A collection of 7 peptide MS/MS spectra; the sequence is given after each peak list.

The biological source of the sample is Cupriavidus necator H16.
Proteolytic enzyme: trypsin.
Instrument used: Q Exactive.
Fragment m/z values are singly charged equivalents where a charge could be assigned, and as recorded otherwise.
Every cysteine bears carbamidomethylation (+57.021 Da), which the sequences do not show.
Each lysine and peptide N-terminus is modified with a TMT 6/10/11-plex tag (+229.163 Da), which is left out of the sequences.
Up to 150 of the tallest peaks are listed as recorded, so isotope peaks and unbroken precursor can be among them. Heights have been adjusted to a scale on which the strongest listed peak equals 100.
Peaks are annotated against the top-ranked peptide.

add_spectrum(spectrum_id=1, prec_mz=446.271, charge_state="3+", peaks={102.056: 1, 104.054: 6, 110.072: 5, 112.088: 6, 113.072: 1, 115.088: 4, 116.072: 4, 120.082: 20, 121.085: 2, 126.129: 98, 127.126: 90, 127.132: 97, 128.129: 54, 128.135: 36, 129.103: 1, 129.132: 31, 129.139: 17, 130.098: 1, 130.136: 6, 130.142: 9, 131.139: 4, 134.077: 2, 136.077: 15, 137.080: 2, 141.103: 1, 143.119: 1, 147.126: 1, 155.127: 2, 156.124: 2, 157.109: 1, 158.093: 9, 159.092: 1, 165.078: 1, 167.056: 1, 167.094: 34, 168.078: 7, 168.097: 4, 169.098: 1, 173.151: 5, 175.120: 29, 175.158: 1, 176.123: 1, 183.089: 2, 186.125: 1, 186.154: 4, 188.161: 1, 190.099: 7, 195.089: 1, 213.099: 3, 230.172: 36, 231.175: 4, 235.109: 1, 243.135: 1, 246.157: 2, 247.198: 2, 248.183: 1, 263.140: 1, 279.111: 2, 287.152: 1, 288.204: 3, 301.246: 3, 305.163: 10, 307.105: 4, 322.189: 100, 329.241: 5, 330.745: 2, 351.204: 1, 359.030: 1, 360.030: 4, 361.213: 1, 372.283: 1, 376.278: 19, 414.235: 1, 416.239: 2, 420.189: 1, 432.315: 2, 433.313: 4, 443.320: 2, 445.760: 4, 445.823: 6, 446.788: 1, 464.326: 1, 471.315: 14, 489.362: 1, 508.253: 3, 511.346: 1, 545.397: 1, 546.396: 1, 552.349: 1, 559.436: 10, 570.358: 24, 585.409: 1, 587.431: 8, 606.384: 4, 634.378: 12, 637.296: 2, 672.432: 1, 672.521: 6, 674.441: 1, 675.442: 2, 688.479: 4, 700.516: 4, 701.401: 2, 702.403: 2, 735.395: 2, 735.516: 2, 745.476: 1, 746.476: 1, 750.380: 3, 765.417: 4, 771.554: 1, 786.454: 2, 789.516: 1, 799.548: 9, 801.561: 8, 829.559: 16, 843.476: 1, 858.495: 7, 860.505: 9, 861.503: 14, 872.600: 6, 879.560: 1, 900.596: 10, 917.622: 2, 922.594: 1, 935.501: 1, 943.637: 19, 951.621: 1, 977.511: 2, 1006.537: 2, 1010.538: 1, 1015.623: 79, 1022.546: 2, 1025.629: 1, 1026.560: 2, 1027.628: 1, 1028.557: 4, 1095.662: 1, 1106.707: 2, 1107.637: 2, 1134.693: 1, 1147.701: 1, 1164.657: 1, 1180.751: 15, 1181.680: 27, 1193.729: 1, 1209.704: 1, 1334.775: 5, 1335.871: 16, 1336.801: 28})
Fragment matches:
y1	175.120
y2	322.189
y4	508.253
y5	637.296
y6	750.380
b1	587.431
b2	700.516
b3	829.559
b4	900.596
b5	1015.623
y1-H2O	157.109
y1-NH3	158.093
y2-NH3	305.163
y3-NH3	420.189
a1	559.436
a2	672.521
a3	801.561
a4	872.600
p	1336.801
IE internal	243.135
imm. E	102.056
imm. R-NH3	112.088
imm. F	120.082
intact tag	230.172
reporter ion	126.129
reporter ion	127.126
reporter ion	127.132
reporter ion	128.129
reporter ion	128.135
reporter ion	129.132
reporter ion	129.139
reporter ion	130.136
reporter ion	130.142
reporter ion	131.139
imm. F M+1	121.085
y1 M+1	176.123
intact tag M+1	231.175
Putative peptide: KIEADFR, 99%

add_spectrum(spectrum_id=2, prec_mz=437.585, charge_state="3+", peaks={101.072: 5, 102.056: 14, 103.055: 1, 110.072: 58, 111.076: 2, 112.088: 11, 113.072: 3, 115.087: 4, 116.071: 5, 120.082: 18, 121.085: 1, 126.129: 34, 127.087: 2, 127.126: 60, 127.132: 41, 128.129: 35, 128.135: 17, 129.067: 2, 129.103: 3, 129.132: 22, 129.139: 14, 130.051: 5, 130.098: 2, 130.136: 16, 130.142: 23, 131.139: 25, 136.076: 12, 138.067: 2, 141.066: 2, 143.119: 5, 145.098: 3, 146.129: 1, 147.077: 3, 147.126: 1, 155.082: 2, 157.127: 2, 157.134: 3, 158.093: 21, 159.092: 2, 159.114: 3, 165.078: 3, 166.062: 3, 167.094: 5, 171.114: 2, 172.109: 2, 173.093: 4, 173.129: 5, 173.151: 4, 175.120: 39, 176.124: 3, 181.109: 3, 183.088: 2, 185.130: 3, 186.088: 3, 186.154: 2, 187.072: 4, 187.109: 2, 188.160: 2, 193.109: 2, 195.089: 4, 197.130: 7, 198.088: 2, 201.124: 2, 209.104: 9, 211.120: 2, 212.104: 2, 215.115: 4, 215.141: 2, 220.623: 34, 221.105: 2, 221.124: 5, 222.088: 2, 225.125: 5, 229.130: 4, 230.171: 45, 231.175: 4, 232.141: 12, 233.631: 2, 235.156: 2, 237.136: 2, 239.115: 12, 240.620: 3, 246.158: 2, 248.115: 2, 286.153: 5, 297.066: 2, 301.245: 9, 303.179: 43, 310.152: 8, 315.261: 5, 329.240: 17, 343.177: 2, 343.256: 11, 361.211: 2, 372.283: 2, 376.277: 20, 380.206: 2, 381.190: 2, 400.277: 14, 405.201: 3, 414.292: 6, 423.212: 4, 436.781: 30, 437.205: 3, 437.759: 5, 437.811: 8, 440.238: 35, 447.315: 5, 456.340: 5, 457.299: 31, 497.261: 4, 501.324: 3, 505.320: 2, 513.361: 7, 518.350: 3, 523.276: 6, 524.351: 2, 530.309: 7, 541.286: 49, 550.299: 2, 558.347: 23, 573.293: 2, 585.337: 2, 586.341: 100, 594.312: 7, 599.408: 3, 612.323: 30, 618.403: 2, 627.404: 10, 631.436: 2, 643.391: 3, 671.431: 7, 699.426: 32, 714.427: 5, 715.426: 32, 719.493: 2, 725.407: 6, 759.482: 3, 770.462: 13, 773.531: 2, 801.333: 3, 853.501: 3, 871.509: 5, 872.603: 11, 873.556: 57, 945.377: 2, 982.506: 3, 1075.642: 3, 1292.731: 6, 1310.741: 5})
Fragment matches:
y1	175.120
y2	232.141
y3	303.179
y4	440.238
y4²⁺	220.623
y5	541.286
y6	612.323
y7	725.407
y10	982.506
b1	329.240
b2	400.277
b3	457.299
b4	586.341
b5	699.426
b6	770.462
b7	871.509
y1-NH3	158.093
y2-NH3	215.115
y3-NH3	286.153
y4-NH3	423.212
y5-H2O	523.276
y6-H2O	594.312
b7-H2O	853.501
a1	301.245
a2	372.283
a4	558.347
a5	671.431
p	1310.741
AG-CO internal	101.072
AG internal	129.067
AT-CO internal	145.098
AT-H2O internal	155.082
LA-CO internal	157.134
AT internal	173.093
HA-CO internal	181.109
LA internal	185.130
GE internal	187.072
HA internal	209.104
TH-CO internal	211.120
TH-H2O internal	221.105
TH internal	239.115
ATH internal	310.152
ATHA internal	381.190
imm. E	102.056
imm. H	110.072
imm. R-NH3	112.088
intact tag	230.171
reporter ion	126.129
reporter ion	127.126
reporter ion	127.132
reporter ion	128.129
reporter ion	128.135
reporter ion	129.132
reporter ion	129.139
reporter ion	130.136
reporter ion	130.142
reporter ion	131.139
imm. H M+1	111.076
y1 M+1	176.124
y4²⁺ M+1	221.124
intact tag M+1	231.175
Putative peptide: VAGELATHAGR, 99%

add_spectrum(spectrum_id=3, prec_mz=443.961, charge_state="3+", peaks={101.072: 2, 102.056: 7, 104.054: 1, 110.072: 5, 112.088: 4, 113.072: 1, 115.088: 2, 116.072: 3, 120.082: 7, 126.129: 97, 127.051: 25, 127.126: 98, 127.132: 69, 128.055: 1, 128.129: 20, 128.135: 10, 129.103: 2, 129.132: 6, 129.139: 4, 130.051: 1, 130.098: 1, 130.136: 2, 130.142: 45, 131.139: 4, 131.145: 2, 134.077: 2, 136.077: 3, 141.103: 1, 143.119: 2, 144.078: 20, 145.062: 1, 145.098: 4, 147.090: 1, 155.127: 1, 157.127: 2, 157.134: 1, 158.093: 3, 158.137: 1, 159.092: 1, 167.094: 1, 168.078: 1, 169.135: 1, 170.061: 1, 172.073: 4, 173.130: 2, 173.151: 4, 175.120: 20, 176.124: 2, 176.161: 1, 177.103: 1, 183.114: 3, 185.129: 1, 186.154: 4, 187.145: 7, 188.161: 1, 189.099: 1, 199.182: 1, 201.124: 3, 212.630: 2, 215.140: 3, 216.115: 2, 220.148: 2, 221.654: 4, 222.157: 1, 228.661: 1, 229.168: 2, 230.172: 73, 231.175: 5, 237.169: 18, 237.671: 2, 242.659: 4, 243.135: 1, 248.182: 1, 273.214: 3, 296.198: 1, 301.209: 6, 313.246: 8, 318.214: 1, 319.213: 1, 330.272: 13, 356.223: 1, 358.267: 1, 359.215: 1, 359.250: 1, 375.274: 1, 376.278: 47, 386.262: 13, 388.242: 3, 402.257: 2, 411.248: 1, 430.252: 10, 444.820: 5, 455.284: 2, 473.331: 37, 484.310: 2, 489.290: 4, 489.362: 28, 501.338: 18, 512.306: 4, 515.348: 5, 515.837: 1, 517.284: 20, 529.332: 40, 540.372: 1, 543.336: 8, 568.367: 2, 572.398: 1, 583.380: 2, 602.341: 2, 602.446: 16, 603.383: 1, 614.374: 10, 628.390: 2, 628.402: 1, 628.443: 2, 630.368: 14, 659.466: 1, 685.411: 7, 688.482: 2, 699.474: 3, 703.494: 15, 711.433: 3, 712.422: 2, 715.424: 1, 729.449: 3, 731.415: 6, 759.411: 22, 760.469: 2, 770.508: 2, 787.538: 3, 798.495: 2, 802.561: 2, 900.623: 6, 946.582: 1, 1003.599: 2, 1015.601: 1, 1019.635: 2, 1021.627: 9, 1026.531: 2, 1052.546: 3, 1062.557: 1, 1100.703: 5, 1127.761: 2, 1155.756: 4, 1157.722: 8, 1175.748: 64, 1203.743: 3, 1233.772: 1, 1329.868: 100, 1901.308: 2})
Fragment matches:
y1	175.120
y5	787.538
y6	900.623
b1	301.209
b2	430.252
b3	543.336
b4	614.374
b5	685.411
b6	798.495
b7	1155.756
y1-NH3	158.093
y3-NH3	628.443
y4-NH3	699.474
y5-NH3	770.508
a1	273.214
a2	402.257
a7	1127.761
p	1329.868
imm. E	102.056
imm. R-NH3	112.088
intact tag	230.172
reporter ion	126.129
reporter ion	127.126
reporter ion	127.132
reporter ion	128.129
reporter ion	128.135
reporter ion	129.132
reporter ion	129.139
reporter ion	130.136
reporter ion	130.142
reporter ion	131.139
reporter ion	131.145
y1 M+1	176.124
intact tag M+1	231.175
Putative peptide: AELAALKR, 90%

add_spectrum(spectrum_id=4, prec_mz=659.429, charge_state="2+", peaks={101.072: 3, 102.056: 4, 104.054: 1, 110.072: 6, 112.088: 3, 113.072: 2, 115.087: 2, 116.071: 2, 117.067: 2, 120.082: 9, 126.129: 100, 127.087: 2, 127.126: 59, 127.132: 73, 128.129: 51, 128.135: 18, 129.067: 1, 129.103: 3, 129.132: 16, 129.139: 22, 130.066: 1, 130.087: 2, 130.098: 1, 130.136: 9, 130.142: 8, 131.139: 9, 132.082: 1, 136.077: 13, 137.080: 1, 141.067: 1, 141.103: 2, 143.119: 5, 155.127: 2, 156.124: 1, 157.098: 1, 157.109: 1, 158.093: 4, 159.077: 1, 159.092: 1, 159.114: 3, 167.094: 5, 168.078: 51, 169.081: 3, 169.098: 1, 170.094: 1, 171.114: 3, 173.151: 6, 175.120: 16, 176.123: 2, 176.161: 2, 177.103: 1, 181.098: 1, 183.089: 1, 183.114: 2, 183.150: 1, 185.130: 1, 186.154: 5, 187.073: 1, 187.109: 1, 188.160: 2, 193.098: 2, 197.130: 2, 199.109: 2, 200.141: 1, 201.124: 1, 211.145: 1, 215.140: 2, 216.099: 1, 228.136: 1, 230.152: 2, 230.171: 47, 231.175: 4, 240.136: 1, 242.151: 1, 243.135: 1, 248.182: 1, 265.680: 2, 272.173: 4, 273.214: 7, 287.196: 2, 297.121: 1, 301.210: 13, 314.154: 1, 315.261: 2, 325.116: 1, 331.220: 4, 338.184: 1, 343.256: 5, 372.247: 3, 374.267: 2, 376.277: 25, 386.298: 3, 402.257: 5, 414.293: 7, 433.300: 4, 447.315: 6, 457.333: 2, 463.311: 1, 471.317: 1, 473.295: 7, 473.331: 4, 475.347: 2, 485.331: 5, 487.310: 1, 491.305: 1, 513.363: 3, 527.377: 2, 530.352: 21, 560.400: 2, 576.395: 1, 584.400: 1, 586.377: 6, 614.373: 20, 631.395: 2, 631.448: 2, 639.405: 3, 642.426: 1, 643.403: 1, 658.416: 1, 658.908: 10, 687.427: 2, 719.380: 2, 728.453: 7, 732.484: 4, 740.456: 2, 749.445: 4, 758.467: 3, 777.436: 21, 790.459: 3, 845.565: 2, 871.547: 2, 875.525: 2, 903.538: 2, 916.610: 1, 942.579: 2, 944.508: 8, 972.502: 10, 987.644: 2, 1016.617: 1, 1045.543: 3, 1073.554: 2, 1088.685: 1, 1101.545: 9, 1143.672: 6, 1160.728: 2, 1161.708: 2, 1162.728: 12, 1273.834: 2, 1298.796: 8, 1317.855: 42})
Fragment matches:
y1	376.277
y2	447.315
y3	560.400
y5	732.484
y6	845.565
y7	916.610
y8	987.644
b1	331.220
b2	402.257
b3	473.295
b4	586.377
b5	687.427
b6	758.467
b7	871.547
b8	942.579
b6-H2O	740.456
p	1317.855
intact tag	230.171
reporter ion	126.129
reporter ion	127.126
reporter ion	127.132
reporter ion	128.129
reporter ion	128.135
reporter ion	129.132
reporter ion	129.139
reporter ion	130.136
reporter ion	130.142
reporter ion	131.139
intact tag M+1	231.175
Putative peptide: TAALTALAK, 90%

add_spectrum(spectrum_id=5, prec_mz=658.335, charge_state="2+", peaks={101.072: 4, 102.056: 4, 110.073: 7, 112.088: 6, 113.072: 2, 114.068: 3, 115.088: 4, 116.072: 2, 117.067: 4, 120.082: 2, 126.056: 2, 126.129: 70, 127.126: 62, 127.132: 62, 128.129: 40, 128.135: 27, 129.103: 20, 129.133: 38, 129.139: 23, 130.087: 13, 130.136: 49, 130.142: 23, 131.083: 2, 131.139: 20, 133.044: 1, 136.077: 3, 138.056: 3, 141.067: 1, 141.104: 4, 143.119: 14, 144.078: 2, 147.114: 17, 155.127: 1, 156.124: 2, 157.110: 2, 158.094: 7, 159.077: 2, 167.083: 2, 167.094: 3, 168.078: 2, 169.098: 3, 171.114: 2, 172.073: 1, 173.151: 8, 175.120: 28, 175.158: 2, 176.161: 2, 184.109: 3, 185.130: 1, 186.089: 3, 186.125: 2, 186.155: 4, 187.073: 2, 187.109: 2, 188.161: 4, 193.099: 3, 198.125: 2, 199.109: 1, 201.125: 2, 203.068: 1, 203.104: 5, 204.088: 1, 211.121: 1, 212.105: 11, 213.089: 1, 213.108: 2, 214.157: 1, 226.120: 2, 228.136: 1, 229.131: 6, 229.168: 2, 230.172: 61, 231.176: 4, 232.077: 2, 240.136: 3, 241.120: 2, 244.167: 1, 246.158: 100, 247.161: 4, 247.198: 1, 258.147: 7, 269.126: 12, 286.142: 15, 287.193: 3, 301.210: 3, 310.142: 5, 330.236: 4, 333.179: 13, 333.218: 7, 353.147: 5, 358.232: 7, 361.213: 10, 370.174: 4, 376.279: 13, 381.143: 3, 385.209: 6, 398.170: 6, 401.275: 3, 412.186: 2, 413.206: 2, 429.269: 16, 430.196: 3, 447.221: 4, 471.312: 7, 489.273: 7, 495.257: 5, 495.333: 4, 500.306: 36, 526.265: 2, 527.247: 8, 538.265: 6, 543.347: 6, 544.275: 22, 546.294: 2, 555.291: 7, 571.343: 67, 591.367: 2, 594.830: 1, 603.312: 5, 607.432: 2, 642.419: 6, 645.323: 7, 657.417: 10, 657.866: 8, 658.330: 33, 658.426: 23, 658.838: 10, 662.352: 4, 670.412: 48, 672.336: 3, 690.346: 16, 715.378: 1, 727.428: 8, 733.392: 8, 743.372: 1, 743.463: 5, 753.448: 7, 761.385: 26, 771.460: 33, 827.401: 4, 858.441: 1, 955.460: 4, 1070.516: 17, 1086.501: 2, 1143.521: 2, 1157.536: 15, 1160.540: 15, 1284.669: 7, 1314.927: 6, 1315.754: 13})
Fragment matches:
y1	175.120
y2	246.158
y5	555.291
y9	827.401
y10	955.460
b1	361.213
b2	489.273
b3	546.294
b4	603.312
b5	690.346
b6	761.385
b7	858.441
b9	1070.516
y1-H2O	157.110
y1-NH3	158.094
y2-NH3	229.131
y5-NH3	538.265
b5-H2O	672.336
b6-H2O	743.372
a1	333.218
a5	662.352
a6	733.392
PPD internal	310.142
imm. Q	101.072
imm. R-NH3	112.088
intact tag	230.172
reporter ion	126.129
reporter ion	127.126
reporter ion	127.132
reporter ion	128.129
reporter ion	128.135
reporter ion	129.133
reporter ion	129.139
reporter ion	130.136
reporter ion	130.142
reporter ion	131.139
intact tag M+1	231.176
y2 M+1	247.161
Putative peptide: MQGGSAPPDAR, 99%

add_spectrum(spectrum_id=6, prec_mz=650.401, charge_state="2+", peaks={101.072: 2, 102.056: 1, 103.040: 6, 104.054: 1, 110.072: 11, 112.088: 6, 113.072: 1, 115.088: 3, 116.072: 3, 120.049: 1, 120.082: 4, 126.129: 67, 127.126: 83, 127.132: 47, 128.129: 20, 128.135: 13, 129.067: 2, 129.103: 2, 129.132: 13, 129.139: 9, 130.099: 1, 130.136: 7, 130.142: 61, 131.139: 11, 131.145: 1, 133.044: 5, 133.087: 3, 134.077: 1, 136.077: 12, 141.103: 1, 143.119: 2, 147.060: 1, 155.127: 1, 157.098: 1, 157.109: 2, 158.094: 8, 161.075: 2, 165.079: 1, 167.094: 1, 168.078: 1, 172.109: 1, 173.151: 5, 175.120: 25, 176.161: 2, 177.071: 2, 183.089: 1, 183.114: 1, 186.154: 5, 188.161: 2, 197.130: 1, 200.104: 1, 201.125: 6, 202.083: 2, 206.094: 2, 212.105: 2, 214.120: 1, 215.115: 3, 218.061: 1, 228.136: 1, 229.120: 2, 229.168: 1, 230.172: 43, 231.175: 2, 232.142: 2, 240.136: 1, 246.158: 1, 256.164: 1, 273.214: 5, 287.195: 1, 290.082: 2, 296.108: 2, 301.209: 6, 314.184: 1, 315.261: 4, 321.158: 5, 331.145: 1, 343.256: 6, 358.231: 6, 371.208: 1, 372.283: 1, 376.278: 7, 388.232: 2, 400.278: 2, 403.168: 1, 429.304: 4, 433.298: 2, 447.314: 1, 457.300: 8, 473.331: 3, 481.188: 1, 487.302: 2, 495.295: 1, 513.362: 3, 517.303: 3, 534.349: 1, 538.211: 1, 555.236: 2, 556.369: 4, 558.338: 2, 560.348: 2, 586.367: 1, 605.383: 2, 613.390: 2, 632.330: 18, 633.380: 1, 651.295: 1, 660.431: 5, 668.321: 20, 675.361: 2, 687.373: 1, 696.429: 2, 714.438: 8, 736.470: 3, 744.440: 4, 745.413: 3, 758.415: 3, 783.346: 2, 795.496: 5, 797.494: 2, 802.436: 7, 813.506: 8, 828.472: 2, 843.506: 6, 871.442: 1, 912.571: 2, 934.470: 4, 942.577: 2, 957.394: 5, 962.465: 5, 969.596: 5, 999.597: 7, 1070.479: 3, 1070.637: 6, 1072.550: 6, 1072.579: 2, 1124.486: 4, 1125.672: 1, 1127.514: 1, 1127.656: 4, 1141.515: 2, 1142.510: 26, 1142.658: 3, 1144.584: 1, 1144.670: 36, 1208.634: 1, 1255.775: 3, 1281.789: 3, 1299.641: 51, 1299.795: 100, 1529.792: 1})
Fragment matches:
y1	175.120
y2	232.142
y4	388.232
y5	487.302
y6	586.367
y8	744.440
y9	843.506
y10	942.577
y11	999.597
b1	301.209
b2	358.231
b3	457.300
b4	556.369
b5	613.390
b6	714.438
b7	813.506
b8	912.571
b9	969.596
y1-H2O	157.109
y1-NH3	158.094
y2-NH3	215.115
y3-NH3	314.184
y4-NH3	371.208
b6-H2O	696.429
b7-H2O	795.496
a1	273.214
a3	429.304
p	1299.795
imm. R-NH3	112.088
intact tag	230.172
reporter ion	126.129
reporter ion	127.126
reporter ion	127.132
reporter ion	128.129
reporter ion	128.135
reporter ion	129.132
reporter ion	129.139
reporter ion	130.136
reporter ion	130.142
reporter ion	131.139
reporter ion	131.145
intact tag M+1	231.175
Putative peptide: AGVVGTVVGVGR, 99%

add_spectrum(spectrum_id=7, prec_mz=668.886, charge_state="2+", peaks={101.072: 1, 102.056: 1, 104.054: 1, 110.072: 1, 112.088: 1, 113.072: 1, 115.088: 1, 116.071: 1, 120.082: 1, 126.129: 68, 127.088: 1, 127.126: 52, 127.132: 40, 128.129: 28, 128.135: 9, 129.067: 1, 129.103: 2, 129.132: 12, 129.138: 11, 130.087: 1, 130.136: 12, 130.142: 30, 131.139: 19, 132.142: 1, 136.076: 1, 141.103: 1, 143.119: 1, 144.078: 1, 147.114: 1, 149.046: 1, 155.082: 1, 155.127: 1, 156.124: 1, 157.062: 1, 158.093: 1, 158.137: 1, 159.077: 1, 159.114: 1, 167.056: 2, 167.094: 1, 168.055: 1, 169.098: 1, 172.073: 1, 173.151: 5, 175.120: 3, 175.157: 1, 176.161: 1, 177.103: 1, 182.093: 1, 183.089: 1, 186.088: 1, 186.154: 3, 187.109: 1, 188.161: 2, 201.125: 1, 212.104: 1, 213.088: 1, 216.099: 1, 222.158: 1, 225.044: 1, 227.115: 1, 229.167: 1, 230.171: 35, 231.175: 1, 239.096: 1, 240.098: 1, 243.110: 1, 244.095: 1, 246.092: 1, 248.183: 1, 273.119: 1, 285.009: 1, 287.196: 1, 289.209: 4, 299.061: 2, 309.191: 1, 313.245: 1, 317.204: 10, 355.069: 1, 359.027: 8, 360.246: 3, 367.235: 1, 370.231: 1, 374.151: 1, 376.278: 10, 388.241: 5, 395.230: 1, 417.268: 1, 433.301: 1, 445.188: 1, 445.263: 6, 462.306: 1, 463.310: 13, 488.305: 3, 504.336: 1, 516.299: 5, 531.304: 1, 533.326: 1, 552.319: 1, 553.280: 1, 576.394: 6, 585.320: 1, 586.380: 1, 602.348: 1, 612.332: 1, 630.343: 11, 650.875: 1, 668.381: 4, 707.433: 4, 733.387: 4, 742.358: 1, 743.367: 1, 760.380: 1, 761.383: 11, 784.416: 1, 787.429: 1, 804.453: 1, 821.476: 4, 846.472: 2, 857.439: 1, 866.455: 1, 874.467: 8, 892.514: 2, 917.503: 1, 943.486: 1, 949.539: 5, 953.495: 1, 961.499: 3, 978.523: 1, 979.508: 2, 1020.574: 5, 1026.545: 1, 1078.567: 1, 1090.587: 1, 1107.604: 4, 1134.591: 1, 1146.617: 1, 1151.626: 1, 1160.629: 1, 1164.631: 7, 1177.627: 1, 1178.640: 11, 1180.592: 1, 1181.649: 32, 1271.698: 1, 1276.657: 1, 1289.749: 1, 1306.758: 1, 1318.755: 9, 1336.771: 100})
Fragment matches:
y1	376.278
y2	463.310
y3	576.394
y4	707.433
y5	821.476
y6	892.514
y7	949.539
y8	1020.574
b1	317.204
b2	388.241
b3	445.263
b4	516.299
b5	630.343
b6	761.383
b7	874.467
b8	961.499
y5-NH3	804.453
b2-H2O	370.231
b5-H2O	612.332
b6-H2O	743.367
b7-NH3	857.439
b8-H2O	943.486
a1	289.209
a2	360.246
a3	417.268
a4	488.305
a5	602.348
a6	733.387
a7	846.472
p	1336.771
GAN internal	243.110
GANM internal	374.151
imm. M	104.054
intact tag	230.171
reporter ion	126.129
reporter ion	127.126
reporter ion	127.132
reporter ion	128.129
reporter ion	128.135
reporter ion	129.132
reporter ion	129.138
reporter ion	130.136
reporter ion	130.142
reporter ion	131.139
reporter ion M+1	132.142
intact tag M+1	231.175
Putative peptide: SAGANMISK, 99%